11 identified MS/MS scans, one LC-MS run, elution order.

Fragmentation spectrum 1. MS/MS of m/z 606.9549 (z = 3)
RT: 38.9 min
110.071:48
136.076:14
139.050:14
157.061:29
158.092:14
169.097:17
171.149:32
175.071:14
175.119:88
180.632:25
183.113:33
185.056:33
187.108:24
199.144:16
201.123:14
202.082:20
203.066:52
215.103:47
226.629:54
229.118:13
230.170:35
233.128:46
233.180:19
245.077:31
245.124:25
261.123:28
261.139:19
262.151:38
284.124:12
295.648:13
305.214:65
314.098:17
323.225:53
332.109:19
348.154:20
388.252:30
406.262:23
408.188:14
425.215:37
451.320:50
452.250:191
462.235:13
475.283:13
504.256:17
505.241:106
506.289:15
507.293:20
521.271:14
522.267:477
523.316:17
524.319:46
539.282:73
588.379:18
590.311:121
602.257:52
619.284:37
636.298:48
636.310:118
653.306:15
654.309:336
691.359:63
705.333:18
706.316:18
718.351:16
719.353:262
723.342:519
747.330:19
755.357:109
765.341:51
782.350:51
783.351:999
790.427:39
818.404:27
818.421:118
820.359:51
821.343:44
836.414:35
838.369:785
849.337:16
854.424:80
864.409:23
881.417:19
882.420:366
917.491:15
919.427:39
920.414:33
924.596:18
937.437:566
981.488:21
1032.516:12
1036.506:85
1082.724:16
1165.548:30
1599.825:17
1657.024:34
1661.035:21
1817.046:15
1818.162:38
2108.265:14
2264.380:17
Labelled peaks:
- 175.119: y1 +R
- 262.151: y2 +S
- 425.215: y3 +Y
- 522.267: y4 +P
- 636.310: y5 +N
- 723.342: y6 +S
- 838.369: y7 +D
- 937.437: y8 +V
- 1036.506: y9 +V
- 1165.548: y10 +E
- 452.250: b1 +[+304.2071]-M[+15.9949]
- 539.282: b2 +S
- 654.309: b3 +D
- 783.351: b4 +E
- 882.420: b5 +V
- 981.488: b6 +V
- 158.092: y1-NH3
- 245.124: y2-NH3
- 408.188: y3-NH3
- 504.256: y4-H2O
- 505.241: y4-NH3
- 619.284: y5-NH3
- 705.333: y6-H2O
- 706.316: y6-NH3
- 820.359: y7-H2O
- 821.343: y7-NH3
- 919.427: y8-H2O
- 920.414: y8-NH3
- 475.283: b2-CH4SO
- 521.271: b2-H2O
- 590.311: b3-CH4SO
- 636.298: b3-H2O
- 719.353: b4-CH4SO
- 765.341: b4-H2O
- 818.421: b5-CH4SO
- 864.409: b5-H2O
- 917.491: b6-CH4SO
- 1032.516: b7-CH4SO
- 755.357: a4
- 854.424: a5
- 171.149: int VV-CO
- 175.071: int SD-CO
- 185.056: int SD-H2O
- 187.108: int VD-CO
- 199.144: int VV
- 201.123: int EV-CO
- 202.082: int SN
- 203.066: int SD
- 215.103: int VD
- 229.118: int EV
- 233.128: int PY-CO
- 245.077: int DE
- 261.123: int PY
- 314.098: int SDE-H2O
- 332.109: int SDE
- 348.154: int PYS
- 136.076: immonium Y
- 305.214: tag ion
Interpretation: [+304.2071]-M[+15.9949]SDEVVDSNPYSR
Assignment confidence: 99%
Monoisotopic mass: 1817.8426 Da
Protein's organism: Rattus norvegicus
Observed mass: 1817.843 Da
Order not shown by the fragments: none

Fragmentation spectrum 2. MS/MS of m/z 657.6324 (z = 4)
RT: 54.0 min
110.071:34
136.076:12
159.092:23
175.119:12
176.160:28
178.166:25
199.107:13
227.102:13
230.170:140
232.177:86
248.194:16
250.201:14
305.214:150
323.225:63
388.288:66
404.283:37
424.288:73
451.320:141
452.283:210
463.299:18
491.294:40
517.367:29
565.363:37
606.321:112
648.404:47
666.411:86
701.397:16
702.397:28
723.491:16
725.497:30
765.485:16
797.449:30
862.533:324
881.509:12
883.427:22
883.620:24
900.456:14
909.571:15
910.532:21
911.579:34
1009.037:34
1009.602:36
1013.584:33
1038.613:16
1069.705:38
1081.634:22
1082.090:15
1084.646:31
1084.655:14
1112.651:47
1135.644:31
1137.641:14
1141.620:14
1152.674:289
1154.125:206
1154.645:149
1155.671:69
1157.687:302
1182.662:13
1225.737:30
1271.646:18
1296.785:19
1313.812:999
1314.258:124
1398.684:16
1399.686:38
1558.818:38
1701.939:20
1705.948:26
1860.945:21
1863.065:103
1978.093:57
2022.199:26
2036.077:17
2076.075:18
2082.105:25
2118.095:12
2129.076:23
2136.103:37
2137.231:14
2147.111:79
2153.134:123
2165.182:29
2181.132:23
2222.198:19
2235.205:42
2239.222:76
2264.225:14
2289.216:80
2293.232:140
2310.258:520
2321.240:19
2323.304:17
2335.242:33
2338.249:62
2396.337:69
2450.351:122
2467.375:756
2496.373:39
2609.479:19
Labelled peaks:
- 451.320: y1 +K[+304.2071]
- 883.620: y2 +K[+304.2071]
- 1069.705: y3 +W
- 2022.199: y8
- 2137.231: y9 +D
- 491.294: b1 +[+304.2071]-W
- 606.321: b2 +D
- 883.427: b4 +YN
- 1558.818: b7 +K[+304.2071]NE
- 463.299: a1
- 1314.258: precursor 2+
- 136.076: immonium Y
- 159.092: immonium W
- 305.214: tag ion
Interpretation: [+304.2071]-WDYNK[+304.2071]NEWK[+304.2071]K[+304.2071]
Assignment confidence: 90%
Monoisotopic mass: 2626.5014 Da
Observed mass: 2626.500 Da
Order not shown by the fragments: Y3-N4, K5-E7

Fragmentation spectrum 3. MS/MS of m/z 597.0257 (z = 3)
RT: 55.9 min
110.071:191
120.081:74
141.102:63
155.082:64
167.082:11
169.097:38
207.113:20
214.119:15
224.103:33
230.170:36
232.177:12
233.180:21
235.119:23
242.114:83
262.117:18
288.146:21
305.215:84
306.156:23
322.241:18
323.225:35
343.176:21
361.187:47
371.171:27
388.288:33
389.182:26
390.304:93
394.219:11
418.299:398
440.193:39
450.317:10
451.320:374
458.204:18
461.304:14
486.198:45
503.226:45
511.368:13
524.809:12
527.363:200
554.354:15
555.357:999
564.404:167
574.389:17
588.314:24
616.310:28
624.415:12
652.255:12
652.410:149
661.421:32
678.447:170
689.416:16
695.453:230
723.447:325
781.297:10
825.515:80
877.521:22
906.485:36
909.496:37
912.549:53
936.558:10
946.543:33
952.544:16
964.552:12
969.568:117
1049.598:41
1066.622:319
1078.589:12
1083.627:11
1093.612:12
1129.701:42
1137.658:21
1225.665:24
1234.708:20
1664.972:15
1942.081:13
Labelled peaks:
- 451.320: y1 +K[+304.2071]
- 564.404: y2 +L
- 678.447: y3 +N
- 825.515: y4 +F
- 912.549: y5 +S
- 969.568: y6 +G
- 1066.622: y7 +P
- 1137.658: y8 +A
- 1234.708: y9 +P
- 418.299: b1 +[+304.2071]-L
- 555.357: b2 +H
- 652.410: b3 +P
- 723.447: b4 +A
- 877.521: b6 +PG
- 964.552: b7 +S
- 1225.665: b9 +FN
- 661.421: y3-NH3
- 952.544: y6-NH3
- 1049.598: y7-NH3
- 524.809: y7-H2O 2+
- 946.543: b7-H2O
- 1093.612: b8-H2O
- 390.304: a1
- 527.363: a2
- 624.415: a3
- 695.453: a4
- 936.558: a7
- 141.102: int PA-CO
- 155.082: int PG
- 169.097: int PA
- 224.103: int PGS-H2O
- 235.119: int HP
- 242.114: int PGS
- 262.117: int FN
- 306.156: int HPA
- 389.182: int PGSF
- 503.226: int PGSFN
- 616.310: int PGSFNL
- 110.071: immonium H
- 120.081: immonium F
- 305.215: tag ion
Interpretation: [+304.2071]-LHPAPGSFNLK[+304.2071]
Assignment confidence: 99%
Monoisotopic mass: 1788.0543 Da
Protein's organism: Rattus norvegicus
Observed mass: 1788.055 Da
Order not shown by the fragments: none

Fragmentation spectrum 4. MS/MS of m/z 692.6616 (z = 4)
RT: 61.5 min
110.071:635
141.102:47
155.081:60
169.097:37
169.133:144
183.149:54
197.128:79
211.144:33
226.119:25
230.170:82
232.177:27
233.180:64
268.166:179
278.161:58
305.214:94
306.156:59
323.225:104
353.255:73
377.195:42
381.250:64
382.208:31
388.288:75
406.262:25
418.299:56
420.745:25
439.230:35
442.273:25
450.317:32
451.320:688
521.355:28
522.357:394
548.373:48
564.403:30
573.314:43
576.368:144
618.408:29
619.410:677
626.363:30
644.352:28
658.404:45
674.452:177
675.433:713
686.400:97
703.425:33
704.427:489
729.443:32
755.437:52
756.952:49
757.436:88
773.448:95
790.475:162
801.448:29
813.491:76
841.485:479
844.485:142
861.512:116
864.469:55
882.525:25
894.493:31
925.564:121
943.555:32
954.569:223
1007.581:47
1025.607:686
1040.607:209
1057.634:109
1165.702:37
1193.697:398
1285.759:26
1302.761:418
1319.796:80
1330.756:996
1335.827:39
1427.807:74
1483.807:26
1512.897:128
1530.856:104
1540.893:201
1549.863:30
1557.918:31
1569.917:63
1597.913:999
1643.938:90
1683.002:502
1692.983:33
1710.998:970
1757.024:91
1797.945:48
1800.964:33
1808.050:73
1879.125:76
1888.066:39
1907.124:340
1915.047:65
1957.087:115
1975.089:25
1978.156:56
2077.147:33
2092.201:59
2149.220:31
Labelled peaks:
- 451.320: y1 +K[+304.2071]
- 522.357: y2 +A
- 619.410: y3 +P
- 790.475: y5 +NG
- 861.512: y6 +A
- 1057.634: y8 +PV
- 406.262: b1 +[+304.2071]-T
- 576.368: b3 +GL
- 704.427: b4 +Q
- 841.485: b5 +H
- 954.569: b6 +L
- 1025.607: b7 +A
- 1193.697: b9 +PA
- 1330.756: b10 +H
- 1427.807: b11 +P
- 1540.893: b12 +L
- 1597.913: b13 +G
- 1710.998: b14 +L
- 1808.050: b15 +P
- 1907.124: b16 +V
- 1978.156: b17 +A
- 2092.201: b18 +N
- 2149.220: b19 +G
- 773.448: y5-NH3
- 844.485: y6-NH3
- 943.555: y7-NH3
- 1040.607: y8-NH3
- 1557.918: y13-NH3
- 1692.983: b14-H2O
- 548.373: a3
- 813.491: a5
- 1165.702: a9
- 1302.761: a10
- 1512.897: a12
- 1569.917: a13
- 1683.002: a14
- 1879.125: a16
- 141.102: int AP-CO
- 155.081: int GP
- 169.097: int AP
- 169.133: int PV-CO
- 183.149: int PL-CO
- 197.128: int PV
- 211.144: int PL
- 226.119: int GPA
- 268.166: int PLG
- 306.156: int PAH
- 377.195: int APAH
- 381.250: int PLGL
- 382.208: int PVAN
- 439.230: int PVANG
- 573.314: int PAHPLG
- 110.071: immonium H
- 305.214: tag ion
Interpretation: [+304.2071]-TGLQHLAPAHPLGLPVANGPAK[+304.2071]
Assignment confidence: 99%
Monoisotopic mass: 2766.6154 Da
Protein's organism: Rattus norvegicus
Observed mass: 2766.617 Da
Order not shown by the fragments: G2-L3, P8-A9

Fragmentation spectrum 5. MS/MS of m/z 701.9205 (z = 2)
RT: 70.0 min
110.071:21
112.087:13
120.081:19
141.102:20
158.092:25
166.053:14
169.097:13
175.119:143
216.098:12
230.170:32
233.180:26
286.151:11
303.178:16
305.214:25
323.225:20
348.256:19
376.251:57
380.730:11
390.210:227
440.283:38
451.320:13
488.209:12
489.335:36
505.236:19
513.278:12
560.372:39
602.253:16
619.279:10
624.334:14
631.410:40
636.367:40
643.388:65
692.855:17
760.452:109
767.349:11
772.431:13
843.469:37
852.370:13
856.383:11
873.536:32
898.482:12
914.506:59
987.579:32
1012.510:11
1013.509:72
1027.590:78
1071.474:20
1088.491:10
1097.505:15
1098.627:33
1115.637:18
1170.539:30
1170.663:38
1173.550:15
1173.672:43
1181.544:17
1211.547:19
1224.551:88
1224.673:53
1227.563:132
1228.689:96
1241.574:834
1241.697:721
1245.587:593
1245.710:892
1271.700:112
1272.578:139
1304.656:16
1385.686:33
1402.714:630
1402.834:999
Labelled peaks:
- 175.119: y1 +R
- 643.388: y5
- 772.431: y6 +E
- 843.469: y7 +A
- 914.506: y8 +A
- 1027.590: y9 +L
- 376.251: b1 +[+304.2071]-A
- 489.335: b2 +L
- 560.372: b3 +A
- 631.410: b4 +A
- 760.452: b5 +E
- 873.536: b6 +L
- 987.579: b7 +N
- 1115.637: b8 +Q
- 158.092: y1-NH3
- 513.278: y4-NH3
- 348.256: a1
- 1402.834: precursor
- 112.087: immonium R-NH3
- 305.214: tag ion
Interpretation: [+304.2071]-ALAAELNQLR
Assignment confidence: 90%
Monoisotopic mass: 1401.8265 Da
Protein's organism: Rattus norvegicus
Observed mass: 1401.826 Da
Order not shown by the fragments: none

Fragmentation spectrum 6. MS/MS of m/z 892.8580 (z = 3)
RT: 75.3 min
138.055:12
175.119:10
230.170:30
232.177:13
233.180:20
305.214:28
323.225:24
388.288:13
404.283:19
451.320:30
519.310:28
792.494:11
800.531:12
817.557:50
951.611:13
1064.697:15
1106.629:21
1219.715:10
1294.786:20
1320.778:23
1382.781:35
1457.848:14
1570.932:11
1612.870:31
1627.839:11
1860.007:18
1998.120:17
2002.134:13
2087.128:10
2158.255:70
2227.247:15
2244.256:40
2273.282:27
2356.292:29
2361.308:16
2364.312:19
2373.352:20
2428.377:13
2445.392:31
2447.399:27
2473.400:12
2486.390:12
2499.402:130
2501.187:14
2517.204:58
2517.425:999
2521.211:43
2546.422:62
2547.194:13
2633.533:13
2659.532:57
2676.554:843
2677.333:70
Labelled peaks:
- 451.320: y1 +K[+304.2071]
- 817.557: y4 +PLR
- 1106.629: y6 +C[+57.0215]E
- 1219.715: y7 +L
- 1382.781: y8 +Y
- 1612.870: y10 +TE
- 2158.255: y12 +K[+304.2071]I
- 2273.282: y13 +D
- 404.283: b1 +[+304.2071]-V
- 519.310: b2 +D
- 951.611: b3 +K[+304.2071]
- 1064.697: b4 +I
- 1294.786: b6 +TE
- 1457.848: b7 +Y
- 1570.932: b8 +L
- 1860.007: b10 +C[+57.0215]E
- 800.531: y4-NH3
- 2676.554: precursor
- 305.214: tag ion
Interpretation: [+304.2071]-VDK[+304.2071]ITEYLC[+57.0215]EPLRK[+304.2071]
Assignment confidence: 90%
Monoisotopic mass: 2675.5502 Da
Observed mass: 2675.552 Da
Order not shown by the fragments: T5-E6, C9-E10, P11-R13

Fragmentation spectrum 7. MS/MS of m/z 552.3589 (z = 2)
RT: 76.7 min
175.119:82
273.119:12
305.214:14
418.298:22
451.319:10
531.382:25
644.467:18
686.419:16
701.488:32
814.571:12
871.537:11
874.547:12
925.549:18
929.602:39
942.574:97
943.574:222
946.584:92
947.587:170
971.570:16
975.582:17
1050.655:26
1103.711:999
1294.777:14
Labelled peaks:
- 175.119: y1 +R
- 686.419: y6
- 418.298: b1 +[+304.2071]-L
- 531.382: b2 +L
- 644.467: b3 +L
- 701.488: b4 +G
- 814.571: b5 +L
- 929.602: b6 +D
- 273.119: y2-NH3
- 1103.711: precursor
- 305.214: tag ion
Interpretation: [+304.2071]-LLLGLDR
Assignment confidence: 90%
Monoisotopic mass: 1102.7035 Da
Protein's organism: Rattus norvegicus
Observed mass: 1102.703 Da
Order not shown by the fragments: none

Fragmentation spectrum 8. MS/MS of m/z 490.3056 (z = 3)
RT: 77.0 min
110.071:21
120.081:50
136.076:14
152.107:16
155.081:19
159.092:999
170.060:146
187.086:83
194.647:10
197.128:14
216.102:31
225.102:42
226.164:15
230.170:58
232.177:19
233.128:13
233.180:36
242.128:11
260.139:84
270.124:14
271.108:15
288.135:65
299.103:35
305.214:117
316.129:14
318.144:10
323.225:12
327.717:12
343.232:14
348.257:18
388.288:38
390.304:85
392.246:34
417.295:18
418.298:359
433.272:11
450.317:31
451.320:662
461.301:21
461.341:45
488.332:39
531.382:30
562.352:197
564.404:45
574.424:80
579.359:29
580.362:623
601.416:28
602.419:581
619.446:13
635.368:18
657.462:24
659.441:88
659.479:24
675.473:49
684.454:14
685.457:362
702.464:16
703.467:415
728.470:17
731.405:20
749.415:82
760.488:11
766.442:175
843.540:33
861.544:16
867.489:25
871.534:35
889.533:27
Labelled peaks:
- 451.320: y1 +K[+304.2071]
- 226.164: y1 2+
- 580.362: y2 +E
- 766.442: y3 +W
- 867.489: y4 +T
- 418.298: b1 +[+304.2071]-L
- 602.419: b3 +AL
- 703.467: b4 +T
- 562.352: y2-H2O
- 749.415: y3-NH3
- 685.457: b4-H2O
- 871.534: b5-H2O
- 390.304: a1
- 461.341: a2
- 574.424: a3
- 675.473: a4
- 260.139: int TW-CO
- 270.124: int TW-H2O
- 288.135: int TW
- 316.129: int WE
- 159.092: immonium W
- 305.214: tag ion
Interpretation: [+304.2071]-LALTWEK[+304.2071]
Assignment confidence: 98%
Monoisotopic mass: 1467.8946 Da
Protein's organism: Rattus norvegicus
Observed mass: 1467.895 Da
Order not shown by the fragments: A2-L3

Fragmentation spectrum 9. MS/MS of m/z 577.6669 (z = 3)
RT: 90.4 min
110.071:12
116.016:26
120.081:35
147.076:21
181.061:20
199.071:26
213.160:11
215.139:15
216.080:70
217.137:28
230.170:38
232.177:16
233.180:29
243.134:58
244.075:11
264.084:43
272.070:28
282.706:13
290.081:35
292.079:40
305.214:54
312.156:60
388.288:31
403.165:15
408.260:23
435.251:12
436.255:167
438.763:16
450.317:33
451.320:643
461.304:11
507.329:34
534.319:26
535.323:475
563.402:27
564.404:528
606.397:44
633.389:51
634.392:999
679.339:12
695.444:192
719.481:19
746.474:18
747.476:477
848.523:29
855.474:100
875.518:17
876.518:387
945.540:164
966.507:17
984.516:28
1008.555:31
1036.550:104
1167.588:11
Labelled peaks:
- 451.320: y1 +K[+304.2071]
- 564.404: y2 +L
- 282.706: y2 2+
- 695.444: y3 +M
- 855.474: y4 +C[+57.0215]
- 984.516: y5 +E
- 436.255: b1 +[+304.2071]-M
- 535.323: b2 +V
- 634.392: b3 +V
- 747.476: b4 +L
- 876.518: b5 +E
- 1036.550: b6 +C[+57.0215]
- 1167.588: b7 +M
- 966.507: y5-H2O
- 408.260: a1
- 507.329: a2
- 606.397: a3
- 719.481: a4
- 848.523: a5
- 1008.555: a6
- 213.160: int VL
- 215.139: int LE-CO
- 243.134: int LE
- 264.084: int C[+57.0215]M-CO
- 272.070: int EC[+57.0215]-H2O
- 290.081: int EC[+57.0215]
- 292.079: int C[+57.0215]M
- 403.165: int LEC[+57.0215]
- 305.214: tag ion
Interpretation: [+304.2071]-MVVLEC[+57.0215]MLK[+304.2071]
Assignment confidence: 99%
Monoisotopic mass: 1729.9790 Da
Protein's organism: Rattus norvegicus
Observed mass: 1729.979 Da
Order not shown by the fragments: none

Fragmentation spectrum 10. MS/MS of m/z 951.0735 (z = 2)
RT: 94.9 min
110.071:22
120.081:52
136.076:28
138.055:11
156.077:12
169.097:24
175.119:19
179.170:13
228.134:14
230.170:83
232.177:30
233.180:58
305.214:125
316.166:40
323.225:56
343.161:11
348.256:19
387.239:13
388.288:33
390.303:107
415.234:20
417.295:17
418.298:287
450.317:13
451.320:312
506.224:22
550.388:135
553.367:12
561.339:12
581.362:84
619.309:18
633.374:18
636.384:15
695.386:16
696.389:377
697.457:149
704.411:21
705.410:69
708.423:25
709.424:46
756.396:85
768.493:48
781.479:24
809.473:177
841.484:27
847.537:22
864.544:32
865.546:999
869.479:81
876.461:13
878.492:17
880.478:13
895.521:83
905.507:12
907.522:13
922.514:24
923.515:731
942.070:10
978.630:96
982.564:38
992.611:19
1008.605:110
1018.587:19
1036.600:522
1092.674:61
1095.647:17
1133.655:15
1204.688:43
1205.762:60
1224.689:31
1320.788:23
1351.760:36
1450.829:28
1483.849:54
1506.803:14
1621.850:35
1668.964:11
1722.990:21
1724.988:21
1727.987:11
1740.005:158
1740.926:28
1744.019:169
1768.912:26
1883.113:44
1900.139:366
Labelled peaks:
- 451.320: y1 +K[+304.2071]
- 550.388: y2 +V
- 697.457: y3 +F
- 768.493: y4 +A
- 865.546: y5 +P
- 978.630: y6 +I
- 1092.674: y7 +N
- 1205.762: y8 +L
- 1320.788: y9 +D
- 1483.849: y10 +Y
- 418.298: b1 +[+304.2071]-I
- 581.362: b2 +Y
- 696.389: b3 +D
- 809.473: b4 +L
- 923.515: b5 +N
- 1036.600: b6 +I
- 1133.655: b7 +P
- 1204.688: b8 +A
- 1351.760: b9 +F
- 1450.829: b10 +V
- 905.507: b5-H2O
- 1018.587: b6-H2O
- 390.303: a1
- 553.367: a2
- 781.479: a4
- 895.521: a5
- 1008.605: a6
- 942.070: precursor-H2O 2+
- 169.097: int PA
- 228.134: int LN
- 316.166: int PAF
- 343.161: int DLN
- 415.234: int PAFV
- 506.224: int YDLN
- 120.081: immonium F
- 136.076: immonium Y
- 305.214: tag ion
Interpretation: [+304.2071]-IYDLNIPAFVK[+304.2071]
Assignment confidence: 99%
Monoisotopic mass: 1900.1319 Da
Protein's organism: Rattus norvegicus
Observed mass: 1900.132 Da
Order not shown by the fragments: none

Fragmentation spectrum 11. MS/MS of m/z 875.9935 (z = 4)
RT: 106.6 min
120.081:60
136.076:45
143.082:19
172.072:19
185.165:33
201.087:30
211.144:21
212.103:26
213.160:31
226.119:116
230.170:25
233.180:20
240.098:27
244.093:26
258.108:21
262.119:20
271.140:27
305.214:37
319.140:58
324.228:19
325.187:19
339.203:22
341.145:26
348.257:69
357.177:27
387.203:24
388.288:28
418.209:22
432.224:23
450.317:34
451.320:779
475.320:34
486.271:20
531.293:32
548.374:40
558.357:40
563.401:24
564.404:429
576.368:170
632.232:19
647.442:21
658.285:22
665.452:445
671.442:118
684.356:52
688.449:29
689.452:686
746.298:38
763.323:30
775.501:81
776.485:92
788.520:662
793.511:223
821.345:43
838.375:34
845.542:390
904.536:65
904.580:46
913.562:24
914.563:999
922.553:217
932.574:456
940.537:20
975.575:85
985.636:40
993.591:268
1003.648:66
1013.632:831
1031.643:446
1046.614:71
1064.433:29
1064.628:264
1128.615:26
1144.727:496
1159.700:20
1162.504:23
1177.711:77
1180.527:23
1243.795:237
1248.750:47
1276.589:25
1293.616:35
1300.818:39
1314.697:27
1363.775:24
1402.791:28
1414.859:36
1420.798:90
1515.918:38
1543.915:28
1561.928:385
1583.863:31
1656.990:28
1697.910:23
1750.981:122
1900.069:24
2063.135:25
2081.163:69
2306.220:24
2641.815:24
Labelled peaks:
- 451.320: y1 +K[+304.2071]
- 564.404: y2 +I
- 665.452: y3 +T
- 793.511: y4 +Q
- 922.553: y5 +E
- 993.591: y6 +A
- 1064.628: y7 +A
- 1177.711: y8 +L
- 1248.750: y9 +A
- 1363.775: y10 +D
- 1420.798: y11 +G
- 1583.863: y12 +Y
- 1697.910: y13 +N
- 475.320: b2 +[+304.2071]-GL
- 576.368: b3 +T
- 689.452: b4 +I
- 788.520: b5 +V
- 845.542: b6 +G
- 932.574: b7 +S
- 1031.643: b8 +V
- 1144.727: b9 +I
- 1243.795: b10 +V
- 1300.818: b11 +G
- 1414.859: b12 +N
- 1561.928: b13 +F
- 2081.163: b17
- 647.442: y3-H2O
- 324.228: y3-H2O 2+
- 775.501: y4-H2O
- 776.485: y4-NH3
- 904.536: y5-H2O
- 975.575: y6-H2O
- 1046.614: y7-H2O
- 1159.700: y8-H2O
- 1402.791: y11-H2O
- 558.357: b3-H2O
- 671.442: b4-H2O
- 914.563: b7-H2O
- 1013.632: b8-H2O
- 1543.915: b13-H2O
- 1656.990: b14-H2O
- 2063.135: b17-H2O
- 2306.220: b20-H2O
- 548.374: a3
- 904.580: a7
- 1003.648: a8
- 1750.981: precursor 2+
- 143.082: int AA
- 172.072: int GN
- 185.165: int IV-CO
- 201.087: int AE
- 213.160: int IV
- 240.098: int EQ-H2O
- 244.093: int EN
- 258.108: int EQ
- 262.119: int NF
- 271.140: int VGN
- 319.140: int GNF
- 357.177: int LEN
- 418.209: int VGNF
- 432.224: int GNFL
- 120.081: immonium F
- 136.076: immonium Y
- 305.214: tag ion
Interpretation: [+304.2071]-GLTIVGSVIVGNFLENYGDALAAEQTIK[+304.2071]
Assignment confidence: 99%
Monoisotopic mass: 3499.9423 Da
Protein's organism: Rattus norvegicus
Observed mass: 3499.945 Da
Order not shown by the fragments: G1-L2, L14-E15

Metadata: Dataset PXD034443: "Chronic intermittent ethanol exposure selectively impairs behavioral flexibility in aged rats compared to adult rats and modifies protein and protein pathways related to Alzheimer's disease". The sample material stems from Rattus norvegicus. Sample details: material: hippocampus; time: aged (70 weeks old at start); tmt mix: ethanol gavage and water gavage rats; fraction: 5. The protease used was trypsin. Data acquired on Q Exactive HF.